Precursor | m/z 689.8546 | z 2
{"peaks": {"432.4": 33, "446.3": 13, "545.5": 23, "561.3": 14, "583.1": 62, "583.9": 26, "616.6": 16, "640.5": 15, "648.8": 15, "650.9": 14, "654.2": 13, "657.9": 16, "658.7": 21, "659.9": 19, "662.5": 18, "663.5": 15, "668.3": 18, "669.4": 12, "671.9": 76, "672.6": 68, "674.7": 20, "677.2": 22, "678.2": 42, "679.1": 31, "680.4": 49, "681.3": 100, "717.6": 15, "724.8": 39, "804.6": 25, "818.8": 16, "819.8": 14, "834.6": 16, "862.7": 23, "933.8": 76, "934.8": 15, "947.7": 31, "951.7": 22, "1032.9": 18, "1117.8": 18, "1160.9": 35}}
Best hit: AM(+15.99)QVDTTALGLSR (prob. 99%)
Modified residues: oxidation on M2
Formula: C56H99N17O21S
Theoretical neutral mass: 1377.6922 Da
Mass error: +1.8 ppm
Matched intensity: 39%
Ions assigned: 432.4 [y4], 545.5 [y5], 616.6 [y6], 717.6 [y7], 818.8 [y8], 933.8 [y9], 1032.9 [y10], 1160.9 [y11], 446.3 [b4], 662.5 [b6], 834.6 [b8], 947.7 [b9], 1117.8 [b11], 681.3 [prec-H2O^2+], 934.8 [y9 isotope]

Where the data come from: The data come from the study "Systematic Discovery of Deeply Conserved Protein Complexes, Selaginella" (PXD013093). Origin (species): Selaginella moellendorffii. Experimental condition: run type: fraction series; material: green tissue; extract: native protein extract, size exclusion chromatography; fraction: SEC fraction 23. The proteins had been digested by trypsin. Mass spectrometer used: Orbitrap Fusion Lumos. MS2 resolution: low (0.5 m/z tolerance).